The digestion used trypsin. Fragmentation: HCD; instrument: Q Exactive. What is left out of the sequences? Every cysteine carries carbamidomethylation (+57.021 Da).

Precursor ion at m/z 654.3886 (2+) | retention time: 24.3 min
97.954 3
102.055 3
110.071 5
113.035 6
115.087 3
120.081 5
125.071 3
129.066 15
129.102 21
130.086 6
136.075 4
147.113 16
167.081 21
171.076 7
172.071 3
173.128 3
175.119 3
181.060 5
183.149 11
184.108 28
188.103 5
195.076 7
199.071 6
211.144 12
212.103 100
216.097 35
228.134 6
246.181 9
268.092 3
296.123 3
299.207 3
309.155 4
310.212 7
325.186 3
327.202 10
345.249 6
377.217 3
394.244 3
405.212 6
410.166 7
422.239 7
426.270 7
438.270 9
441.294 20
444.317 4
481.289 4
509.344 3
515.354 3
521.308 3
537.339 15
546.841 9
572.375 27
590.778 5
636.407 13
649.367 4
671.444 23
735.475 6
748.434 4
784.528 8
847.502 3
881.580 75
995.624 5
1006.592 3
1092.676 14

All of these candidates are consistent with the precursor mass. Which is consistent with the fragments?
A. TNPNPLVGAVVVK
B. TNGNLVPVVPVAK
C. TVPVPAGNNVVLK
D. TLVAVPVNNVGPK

Candidate A. b and y ions matched to peaks: 14 for A, 4 for B, 2 for C and 1 for D.

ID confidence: firm
Ion assignments:
internal GA 129.066
y1-H2O 129.102
y1-NH3 130.086
y1 147.113
internal PL-CO 183.149
internal NP-CO 184.108
a2 188.103
b2-NH3 199.071
internal PL 211.144
internal NP 212.103
b2 216.097
internal VGA 228.134
y2 246.181
b3-NH3 296.123
internal PNP 309.155
internal PLV 310.212
internal NPL 325.186
internal VGAV 327.202
y3 345.249
b4-NH3 410.166
internal PNPL 422.239
internal PLVGA 438.270
y9 2+ 441.294
y4 444.317
y5 515.354
internal PNPLV 521.308
internal PLVGAV 537.339
y11 2+ 546.841
y6 572.375
y7 671.444
y8 784.528
y9 881.580
y10 995.624
y11 1092.676